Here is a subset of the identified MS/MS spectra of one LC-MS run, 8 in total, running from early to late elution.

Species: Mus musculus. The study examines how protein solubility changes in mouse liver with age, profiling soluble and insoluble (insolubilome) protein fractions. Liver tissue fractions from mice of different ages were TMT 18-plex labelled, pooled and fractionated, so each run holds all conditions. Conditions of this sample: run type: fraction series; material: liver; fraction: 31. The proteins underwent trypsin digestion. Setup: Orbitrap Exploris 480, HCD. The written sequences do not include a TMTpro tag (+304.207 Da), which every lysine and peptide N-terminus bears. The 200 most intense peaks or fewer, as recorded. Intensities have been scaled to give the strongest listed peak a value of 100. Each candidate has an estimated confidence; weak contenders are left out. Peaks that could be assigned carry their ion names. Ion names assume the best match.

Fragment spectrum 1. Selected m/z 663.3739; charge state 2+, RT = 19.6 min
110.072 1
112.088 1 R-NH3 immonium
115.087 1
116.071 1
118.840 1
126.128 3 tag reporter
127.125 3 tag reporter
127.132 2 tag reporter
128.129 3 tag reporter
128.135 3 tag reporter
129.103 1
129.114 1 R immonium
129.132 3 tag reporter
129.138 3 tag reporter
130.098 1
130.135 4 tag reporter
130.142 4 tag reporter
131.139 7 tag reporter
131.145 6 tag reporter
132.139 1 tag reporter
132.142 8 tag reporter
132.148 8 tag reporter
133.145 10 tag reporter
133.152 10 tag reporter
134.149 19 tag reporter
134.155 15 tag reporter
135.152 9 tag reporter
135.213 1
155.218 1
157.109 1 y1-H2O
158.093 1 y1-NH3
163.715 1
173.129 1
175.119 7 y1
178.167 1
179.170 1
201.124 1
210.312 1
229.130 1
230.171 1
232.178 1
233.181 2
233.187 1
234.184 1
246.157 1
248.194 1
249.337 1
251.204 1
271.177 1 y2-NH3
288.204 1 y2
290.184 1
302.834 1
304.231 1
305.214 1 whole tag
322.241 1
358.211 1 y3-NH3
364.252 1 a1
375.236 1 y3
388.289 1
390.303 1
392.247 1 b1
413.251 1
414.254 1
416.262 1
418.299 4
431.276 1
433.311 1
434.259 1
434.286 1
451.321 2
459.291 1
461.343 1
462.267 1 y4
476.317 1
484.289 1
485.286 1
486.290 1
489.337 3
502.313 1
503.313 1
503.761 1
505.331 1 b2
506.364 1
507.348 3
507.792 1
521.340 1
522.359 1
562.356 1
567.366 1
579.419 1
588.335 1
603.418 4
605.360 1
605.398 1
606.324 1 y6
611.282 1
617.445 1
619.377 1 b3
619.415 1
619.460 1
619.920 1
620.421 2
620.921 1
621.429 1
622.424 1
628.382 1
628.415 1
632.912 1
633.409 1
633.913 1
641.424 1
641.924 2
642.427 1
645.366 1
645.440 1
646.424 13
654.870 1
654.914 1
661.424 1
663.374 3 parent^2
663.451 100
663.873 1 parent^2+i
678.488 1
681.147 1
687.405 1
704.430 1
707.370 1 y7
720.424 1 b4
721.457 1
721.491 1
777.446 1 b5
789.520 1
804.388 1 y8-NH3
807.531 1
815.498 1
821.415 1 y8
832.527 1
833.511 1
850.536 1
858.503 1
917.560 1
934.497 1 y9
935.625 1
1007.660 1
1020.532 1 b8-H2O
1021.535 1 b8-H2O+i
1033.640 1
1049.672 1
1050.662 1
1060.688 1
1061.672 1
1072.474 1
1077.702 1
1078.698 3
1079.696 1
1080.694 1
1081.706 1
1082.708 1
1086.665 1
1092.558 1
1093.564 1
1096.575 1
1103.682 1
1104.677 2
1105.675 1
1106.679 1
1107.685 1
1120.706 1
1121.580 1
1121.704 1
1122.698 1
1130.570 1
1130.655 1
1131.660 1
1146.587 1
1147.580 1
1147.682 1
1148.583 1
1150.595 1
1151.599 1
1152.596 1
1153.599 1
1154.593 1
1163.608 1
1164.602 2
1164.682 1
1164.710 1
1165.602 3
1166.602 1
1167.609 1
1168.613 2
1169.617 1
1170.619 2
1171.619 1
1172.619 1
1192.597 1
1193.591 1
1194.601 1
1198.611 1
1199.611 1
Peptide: SLNTGSSSIR
Match confidence: 0.90
Other contenders: none found
Calculated mass: 1324.7271 Da
From protein: TRAF-type zinc finger domain-containing protein 1 (Trafd1, Q3UDK1)
Organism: Mus musculus

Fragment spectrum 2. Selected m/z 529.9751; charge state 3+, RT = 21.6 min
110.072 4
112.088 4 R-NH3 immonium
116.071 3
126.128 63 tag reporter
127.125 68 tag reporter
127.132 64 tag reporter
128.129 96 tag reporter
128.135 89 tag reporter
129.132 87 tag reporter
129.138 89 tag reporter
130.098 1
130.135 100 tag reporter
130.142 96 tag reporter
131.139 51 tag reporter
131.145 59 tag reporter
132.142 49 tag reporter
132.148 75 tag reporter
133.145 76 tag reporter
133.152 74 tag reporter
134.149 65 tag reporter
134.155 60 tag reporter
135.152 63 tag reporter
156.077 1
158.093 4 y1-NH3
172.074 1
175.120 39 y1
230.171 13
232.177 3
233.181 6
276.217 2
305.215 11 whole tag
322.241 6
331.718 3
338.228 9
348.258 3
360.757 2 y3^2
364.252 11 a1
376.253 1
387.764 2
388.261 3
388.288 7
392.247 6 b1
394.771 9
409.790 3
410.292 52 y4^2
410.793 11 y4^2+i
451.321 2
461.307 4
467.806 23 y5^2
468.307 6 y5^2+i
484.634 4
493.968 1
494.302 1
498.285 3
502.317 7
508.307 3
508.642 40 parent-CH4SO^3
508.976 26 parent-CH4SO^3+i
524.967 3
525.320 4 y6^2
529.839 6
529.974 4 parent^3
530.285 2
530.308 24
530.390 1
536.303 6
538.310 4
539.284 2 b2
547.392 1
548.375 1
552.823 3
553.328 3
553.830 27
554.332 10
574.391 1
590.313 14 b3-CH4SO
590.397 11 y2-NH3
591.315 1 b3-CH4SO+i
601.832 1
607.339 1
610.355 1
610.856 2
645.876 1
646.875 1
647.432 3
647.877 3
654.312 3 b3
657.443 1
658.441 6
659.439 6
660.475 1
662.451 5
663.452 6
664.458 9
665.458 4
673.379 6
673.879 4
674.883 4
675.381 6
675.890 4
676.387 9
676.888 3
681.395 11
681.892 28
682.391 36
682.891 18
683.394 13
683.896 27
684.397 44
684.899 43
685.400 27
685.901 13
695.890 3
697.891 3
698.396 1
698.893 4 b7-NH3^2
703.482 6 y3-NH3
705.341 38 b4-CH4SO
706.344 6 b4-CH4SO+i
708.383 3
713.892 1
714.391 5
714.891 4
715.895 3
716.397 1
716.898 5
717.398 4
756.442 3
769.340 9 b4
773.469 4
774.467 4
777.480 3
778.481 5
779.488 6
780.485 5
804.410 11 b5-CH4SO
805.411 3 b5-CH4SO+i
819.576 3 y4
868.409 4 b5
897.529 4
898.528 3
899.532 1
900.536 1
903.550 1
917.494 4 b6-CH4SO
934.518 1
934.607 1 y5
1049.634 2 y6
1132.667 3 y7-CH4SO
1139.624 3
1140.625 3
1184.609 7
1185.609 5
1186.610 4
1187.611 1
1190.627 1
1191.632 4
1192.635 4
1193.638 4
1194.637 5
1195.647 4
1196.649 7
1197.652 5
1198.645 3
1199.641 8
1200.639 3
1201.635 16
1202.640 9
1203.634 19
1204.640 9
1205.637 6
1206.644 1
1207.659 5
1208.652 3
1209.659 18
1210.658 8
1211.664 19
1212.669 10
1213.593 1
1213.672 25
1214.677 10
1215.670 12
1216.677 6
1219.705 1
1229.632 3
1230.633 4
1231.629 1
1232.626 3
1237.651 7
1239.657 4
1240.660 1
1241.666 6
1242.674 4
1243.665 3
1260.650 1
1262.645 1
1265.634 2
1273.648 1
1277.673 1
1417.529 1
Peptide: SM(ox)DDVIKR
Match confidence: 0.99
Other contenders: none found
Calculated mass: 1586.8947 Da
From protein: Aldehyde dehydrogenase, cytosolic 1 (Aldh1a7, O35945)
Organism: Mus musculus

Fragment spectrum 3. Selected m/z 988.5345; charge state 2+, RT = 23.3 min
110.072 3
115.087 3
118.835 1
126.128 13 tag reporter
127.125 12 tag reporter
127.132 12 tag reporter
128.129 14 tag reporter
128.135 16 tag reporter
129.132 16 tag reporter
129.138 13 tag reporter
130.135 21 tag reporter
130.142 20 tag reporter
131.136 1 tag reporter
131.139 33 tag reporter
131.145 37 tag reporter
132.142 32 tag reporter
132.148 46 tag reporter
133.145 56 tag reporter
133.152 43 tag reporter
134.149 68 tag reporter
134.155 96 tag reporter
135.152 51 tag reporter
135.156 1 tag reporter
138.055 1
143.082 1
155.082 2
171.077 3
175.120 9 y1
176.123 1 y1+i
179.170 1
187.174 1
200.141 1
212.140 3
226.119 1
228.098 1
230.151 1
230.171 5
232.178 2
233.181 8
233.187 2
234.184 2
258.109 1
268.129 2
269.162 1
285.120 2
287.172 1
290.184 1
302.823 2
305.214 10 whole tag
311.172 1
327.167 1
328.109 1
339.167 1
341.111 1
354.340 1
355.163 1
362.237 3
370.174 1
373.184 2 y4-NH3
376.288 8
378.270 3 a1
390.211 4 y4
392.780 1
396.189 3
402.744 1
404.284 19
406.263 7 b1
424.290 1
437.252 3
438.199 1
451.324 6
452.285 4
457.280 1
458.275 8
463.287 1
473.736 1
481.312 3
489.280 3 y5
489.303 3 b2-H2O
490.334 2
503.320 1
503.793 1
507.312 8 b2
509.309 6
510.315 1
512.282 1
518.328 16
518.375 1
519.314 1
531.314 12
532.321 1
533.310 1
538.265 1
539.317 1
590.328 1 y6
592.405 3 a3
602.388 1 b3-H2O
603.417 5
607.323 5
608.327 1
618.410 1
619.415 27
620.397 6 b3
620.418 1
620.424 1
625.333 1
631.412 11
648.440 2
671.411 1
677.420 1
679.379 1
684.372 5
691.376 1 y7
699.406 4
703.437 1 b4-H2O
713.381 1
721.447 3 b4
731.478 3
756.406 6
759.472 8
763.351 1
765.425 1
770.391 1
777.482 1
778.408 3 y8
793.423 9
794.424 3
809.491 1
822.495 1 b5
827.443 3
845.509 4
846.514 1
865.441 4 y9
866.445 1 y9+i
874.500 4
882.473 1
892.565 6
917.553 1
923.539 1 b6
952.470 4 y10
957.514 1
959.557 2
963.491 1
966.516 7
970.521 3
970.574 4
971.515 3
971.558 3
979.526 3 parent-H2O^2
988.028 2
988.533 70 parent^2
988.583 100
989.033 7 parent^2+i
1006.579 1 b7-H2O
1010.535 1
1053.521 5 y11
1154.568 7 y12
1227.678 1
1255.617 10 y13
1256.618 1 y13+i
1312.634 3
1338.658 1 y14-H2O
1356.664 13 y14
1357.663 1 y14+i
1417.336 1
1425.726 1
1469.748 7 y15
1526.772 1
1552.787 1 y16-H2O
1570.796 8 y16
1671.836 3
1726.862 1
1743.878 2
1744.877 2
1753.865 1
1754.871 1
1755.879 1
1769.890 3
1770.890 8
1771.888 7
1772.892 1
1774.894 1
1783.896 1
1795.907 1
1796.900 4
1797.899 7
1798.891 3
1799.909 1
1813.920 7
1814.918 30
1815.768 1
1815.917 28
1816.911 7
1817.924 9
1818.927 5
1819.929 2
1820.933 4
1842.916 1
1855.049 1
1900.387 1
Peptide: TTITTTTSSSTTVGSAR
Match confidence: 0.99
Other contenders: none found
Calculated mass: 1975.0394 Da
From protein: Myeloid-associated differentiation marker (Myadm, O35682)
Organism: Mus musculus

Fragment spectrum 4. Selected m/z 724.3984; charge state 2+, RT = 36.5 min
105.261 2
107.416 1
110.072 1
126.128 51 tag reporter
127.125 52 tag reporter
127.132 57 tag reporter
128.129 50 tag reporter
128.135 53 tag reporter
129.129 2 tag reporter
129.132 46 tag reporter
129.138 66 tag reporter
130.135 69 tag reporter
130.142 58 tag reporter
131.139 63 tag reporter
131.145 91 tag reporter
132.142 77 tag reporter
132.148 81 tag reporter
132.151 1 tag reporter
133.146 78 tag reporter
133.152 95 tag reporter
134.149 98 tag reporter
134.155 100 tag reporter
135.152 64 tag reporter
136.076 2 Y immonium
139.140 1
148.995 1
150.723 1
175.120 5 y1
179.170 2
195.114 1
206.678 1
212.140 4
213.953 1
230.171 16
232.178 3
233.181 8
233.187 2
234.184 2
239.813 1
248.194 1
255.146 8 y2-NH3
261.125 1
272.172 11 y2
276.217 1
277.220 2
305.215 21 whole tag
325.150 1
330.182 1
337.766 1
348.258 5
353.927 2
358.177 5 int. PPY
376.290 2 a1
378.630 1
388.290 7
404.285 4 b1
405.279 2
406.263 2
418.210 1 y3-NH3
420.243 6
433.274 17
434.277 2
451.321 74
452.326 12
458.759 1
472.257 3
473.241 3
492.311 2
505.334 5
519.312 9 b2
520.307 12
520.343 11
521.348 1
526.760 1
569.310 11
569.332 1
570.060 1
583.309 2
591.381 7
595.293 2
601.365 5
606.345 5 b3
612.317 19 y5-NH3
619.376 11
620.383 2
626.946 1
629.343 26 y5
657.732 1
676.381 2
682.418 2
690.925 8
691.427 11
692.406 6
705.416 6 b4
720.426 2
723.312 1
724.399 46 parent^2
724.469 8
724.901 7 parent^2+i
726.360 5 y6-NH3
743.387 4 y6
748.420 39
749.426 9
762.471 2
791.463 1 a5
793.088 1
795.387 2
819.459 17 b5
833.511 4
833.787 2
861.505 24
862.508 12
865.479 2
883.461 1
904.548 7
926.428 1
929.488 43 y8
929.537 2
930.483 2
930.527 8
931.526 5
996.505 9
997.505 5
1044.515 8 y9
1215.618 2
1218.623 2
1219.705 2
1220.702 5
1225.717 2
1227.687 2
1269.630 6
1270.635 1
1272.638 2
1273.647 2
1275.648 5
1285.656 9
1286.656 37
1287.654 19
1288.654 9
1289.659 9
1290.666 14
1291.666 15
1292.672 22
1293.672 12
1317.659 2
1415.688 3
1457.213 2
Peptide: VDSVNPPYPR
Match confidence: 0.99
Other contenders: none found
Calculated mass: 1446.7792 Da
From protein: Vitronectin (Vtn, P29788)
Organism: Mus musculus

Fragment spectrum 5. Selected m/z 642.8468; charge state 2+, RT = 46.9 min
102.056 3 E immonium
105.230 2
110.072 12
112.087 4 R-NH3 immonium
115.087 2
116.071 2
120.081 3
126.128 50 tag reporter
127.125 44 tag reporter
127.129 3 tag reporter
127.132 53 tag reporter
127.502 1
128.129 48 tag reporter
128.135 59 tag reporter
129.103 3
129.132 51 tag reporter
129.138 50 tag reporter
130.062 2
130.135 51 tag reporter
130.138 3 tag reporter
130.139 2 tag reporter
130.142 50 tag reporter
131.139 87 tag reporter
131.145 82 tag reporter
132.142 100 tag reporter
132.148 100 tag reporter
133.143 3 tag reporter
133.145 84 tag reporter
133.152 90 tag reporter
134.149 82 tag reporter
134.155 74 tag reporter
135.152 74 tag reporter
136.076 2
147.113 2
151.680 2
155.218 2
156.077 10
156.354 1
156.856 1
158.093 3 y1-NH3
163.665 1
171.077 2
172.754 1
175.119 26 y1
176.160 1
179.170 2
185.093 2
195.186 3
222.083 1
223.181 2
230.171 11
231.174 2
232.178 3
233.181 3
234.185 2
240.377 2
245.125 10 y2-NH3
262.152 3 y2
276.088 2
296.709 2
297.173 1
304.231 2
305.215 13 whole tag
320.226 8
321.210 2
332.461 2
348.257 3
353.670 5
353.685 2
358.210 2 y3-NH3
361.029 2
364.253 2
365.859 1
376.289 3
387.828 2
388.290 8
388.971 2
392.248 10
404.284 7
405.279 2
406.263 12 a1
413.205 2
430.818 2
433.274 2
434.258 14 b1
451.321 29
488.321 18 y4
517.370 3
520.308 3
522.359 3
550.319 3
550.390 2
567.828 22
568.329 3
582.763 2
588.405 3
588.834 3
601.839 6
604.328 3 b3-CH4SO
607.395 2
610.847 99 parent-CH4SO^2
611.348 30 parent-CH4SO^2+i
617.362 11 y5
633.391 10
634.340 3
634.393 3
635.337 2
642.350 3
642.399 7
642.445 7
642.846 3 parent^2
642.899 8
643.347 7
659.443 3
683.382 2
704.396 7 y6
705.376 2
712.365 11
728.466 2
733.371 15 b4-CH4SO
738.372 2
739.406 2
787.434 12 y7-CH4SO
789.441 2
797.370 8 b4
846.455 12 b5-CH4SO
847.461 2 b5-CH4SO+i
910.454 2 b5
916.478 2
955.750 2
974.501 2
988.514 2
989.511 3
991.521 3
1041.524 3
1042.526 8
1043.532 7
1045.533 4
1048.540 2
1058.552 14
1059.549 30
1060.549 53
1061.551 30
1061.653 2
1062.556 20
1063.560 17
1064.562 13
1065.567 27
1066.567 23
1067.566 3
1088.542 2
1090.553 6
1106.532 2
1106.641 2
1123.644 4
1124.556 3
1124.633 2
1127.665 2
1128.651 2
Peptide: EM(ox)SEILSR
Match confidence: 0.99
Other contenders: none found
Calculated mass: 1283.6716 Da
From protein: Unconventional myosin-VI (Myo6, V9GX76)
Organism: Mus musculus

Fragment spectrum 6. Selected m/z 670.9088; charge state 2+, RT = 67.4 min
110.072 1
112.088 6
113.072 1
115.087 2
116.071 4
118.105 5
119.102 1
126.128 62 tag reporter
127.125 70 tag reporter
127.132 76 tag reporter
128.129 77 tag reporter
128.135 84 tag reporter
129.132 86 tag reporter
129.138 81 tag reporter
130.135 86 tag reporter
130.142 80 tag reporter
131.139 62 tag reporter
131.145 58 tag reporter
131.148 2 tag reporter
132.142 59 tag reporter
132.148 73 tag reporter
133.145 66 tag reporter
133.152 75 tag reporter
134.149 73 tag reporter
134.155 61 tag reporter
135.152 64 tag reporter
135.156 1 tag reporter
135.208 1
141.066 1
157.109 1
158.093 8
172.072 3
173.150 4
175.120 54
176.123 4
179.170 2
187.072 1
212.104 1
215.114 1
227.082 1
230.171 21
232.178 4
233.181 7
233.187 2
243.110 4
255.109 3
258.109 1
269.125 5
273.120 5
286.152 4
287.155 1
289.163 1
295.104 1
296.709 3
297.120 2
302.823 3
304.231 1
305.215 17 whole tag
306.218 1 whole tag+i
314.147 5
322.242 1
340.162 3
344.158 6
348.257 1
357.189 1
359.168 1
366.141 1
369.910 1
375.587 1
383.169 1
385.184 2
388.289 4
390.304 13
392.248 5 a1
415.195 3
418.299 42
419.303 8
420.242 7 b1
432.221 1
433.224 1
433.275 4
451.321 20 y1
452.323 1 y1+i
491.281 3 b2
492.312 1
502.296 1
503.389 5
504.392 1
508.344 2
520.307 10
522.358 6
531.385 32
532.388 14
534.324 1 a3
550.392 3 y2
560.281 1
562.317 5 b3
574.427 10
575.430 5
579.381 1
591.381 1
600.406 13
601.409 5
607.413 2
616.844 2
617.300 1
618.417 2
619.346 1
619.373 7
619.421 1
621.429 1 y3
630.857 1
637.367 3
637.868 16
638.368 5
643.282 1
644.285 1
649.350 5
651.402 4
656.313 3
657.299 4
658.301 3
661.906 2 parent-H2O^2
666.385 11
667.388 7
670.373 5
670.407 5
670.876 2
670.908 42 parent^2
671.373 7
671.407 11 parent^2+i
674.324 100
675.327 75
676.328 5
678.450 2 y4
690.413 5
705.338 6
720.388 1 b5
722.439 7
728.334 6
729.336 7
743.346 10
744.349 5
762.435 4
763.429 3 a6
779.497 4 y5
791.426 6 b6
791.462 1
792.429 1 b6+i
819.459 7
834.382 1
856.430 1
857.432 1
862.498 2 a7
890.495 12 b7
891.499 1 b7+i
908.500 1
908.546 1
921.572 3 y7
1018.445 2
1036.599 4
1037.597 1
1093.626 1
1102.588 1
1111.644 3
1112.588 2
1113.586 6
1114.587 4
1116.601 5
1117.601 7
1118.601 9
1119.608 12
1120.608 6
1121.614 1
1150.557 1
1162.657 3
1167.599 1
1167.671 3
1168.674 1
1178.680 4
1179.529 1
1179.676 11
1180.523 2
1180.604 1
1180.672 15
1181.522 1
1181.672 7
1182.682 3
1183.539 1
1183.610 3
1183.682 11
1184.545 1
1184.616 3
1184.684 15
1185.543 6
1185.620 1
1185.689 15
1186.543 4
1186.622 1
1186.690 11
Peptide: DAATGAVK
Match confidence: 0.90
Other contenders: none found
Calculated mass: 1339.7957 Da
From protein: Very long-chain specific acyl-CoA dehydrogenase, mitochondrial (Acadvl, P50544)
Organism: Mus musculus

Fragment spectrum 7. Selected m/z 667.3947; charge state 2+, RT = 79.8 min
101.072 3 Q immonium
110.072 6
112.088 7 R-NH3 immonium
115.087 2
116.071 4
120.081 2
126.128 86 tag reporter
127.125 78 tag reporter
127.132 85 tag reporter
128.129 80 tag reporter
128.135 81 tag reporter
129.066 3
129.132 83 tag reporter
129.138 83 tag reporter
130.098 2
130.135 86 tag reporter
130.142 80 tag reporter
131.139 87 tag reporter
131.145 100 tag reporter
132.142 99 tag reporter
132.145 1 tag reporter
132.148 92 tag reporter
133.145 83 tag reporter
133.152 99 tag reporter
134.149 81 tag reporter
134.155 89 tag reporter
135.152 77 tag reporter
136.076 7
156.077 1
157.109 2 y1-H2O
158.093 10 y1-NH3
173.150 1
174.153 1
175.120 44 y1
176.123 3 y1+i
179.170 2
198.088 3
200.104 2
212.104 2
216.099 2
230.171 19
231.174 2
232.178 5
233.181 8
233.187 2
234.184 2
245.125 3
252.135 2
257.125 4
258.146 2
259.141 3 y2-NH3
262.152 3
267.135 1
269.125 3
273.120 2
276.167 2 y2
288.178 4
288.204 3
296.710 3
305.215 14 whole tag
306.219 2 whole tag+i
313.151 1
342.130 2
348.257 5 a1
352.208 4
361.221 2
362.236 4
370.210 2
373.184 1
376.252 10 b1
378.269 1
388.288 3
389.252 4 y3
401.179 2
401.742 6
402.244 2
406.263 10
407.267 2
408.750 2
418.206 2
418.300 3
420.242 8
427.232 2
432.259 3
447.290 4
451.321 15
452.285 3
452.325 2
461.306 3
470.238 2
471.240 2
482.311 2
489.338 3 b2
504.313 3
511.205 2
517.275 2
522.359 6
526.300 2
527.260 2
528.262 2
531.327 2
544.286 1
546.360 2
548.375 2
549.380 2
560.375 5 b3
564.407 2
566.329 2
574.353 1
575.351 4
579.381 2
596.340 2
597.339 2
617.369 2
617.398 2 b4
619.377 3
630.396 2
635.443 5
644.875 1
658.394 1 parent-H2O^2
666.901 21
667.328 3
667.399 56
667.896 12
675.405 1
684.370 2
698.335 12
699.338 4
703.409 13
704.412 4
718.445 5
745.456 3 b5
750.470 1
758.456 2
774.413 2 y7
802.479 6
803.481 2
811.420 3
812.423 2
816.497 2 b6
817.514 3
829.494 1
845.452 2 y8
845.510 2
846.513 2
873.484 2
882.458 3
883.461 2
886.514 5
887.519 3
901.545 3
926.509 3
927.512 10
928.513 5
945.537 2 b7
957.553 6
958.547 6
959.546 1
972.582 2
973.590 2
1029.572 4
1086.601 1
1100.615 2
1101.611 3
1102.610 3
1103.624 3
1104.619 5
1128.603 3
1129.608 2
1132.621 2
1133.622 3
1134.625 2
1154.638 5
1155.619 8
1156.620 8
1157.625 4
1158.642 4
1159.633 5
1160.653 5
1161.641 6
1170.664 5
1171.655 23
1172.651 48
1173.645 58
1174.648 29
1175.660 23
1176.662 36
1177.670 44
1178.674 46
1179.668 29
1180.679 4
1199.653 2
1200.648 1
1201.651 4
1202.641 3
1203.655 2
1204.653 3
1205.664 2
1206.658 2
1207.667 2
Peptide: ALAGQAELTR
Match confidence: 0.99
Other contenders: none found
Calculated mass: 1332.7686 Da
From protein: Cingulin (Cgn, P59242)
Organism: Mus musculus

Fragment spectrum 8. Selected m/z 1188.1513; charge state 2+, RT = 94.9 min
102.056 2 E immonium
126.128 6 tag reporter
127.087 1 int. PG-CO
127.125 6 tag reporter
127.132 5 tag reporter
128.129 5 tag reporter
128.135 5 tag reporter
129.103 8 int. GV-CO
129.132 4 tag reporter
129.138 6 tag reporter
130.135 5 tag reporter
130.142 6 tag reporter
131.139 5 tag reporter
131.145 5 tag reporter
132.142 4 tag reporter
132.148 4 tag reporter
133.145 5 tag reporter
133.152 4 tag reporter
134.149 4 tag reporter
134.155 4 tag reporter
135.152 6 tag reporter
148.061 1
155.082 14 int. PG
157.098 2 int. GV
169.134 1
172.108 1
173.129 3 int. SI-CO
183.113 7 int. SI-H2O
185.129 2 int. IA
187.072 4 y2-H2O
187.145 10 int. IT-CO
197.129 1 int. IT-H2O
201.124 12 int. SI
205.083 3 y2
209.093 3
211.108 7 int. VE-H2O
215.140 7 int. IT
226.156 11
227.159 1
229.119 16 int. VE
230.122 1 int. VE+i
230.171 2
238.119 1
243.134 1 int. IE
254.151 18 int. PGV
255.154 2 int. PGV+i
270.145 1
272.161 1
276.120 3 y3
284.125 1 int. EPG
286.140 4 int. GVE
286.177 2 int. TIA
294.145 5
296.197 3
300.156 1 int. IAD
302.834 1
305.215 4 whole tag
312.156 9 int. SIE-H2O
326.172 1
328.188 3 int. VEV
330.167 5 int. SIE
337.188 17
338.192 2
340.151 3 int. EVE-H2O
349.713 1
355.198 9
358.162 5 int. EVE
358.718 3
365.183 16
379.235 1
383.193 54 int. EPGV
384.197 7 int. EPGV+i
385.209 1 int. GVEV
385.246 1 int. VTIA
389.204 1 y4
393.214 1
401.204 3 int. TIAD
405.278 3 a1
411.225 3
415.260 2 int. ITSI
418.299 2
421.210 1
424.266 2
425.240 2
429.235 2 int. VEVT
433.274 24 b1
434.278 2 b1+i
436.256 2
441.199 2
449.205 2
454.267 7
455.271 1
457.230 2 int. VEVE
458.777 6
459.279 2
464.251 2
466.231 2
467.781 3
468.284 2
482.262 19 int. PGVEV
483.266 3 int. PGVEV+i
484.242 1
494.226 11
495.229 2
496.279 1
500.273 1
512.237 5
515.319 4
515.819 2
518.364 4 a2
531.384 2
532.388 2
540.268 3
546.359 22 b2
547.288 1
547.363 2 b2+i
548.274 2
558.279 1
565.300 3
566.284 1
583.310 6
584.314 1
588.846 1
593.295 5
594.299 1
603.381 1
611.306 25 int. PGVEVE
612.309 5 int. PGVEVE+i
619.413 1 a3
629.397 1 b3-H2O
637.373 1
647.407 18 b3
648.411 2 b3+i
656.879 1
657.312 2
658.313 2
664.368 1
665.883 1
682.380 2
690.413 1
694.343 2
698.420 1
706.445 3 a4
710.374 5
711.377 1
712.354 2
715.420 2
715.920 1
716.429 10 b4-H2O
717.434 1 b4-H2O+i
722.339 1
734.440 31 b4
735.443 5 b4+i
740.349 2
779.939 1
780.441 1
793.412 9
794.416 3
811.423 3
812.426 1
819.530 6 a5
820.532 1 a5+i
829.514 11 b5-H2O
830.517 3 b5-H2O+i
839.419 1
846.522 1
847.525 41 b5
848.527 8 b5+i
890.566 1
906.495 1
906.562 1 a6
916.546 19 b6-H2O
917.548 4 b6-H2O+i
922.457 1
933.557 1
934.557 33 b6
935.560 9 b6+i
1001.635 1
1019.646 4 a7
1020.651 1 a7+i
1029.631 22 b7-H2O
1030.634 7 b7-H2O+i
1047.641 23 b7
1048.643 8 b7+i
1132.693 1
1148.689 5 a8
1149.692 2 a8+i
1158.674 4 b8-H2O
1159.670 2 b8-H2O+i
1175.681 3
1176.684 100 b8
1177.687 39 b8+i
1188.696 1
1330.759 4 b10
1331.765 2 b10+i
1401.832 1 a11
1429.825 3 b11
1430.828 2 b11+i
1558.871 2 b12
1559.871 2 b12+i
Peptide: QITSISIEPGVEVEVTIADA
Match confidence: 0.99
Other contenders: none found
Calculated mass: 2374.2804 Da
From protein: Small ribosomal subunit protein uS10 (Rps20, P60867)
Organism: Mus musculus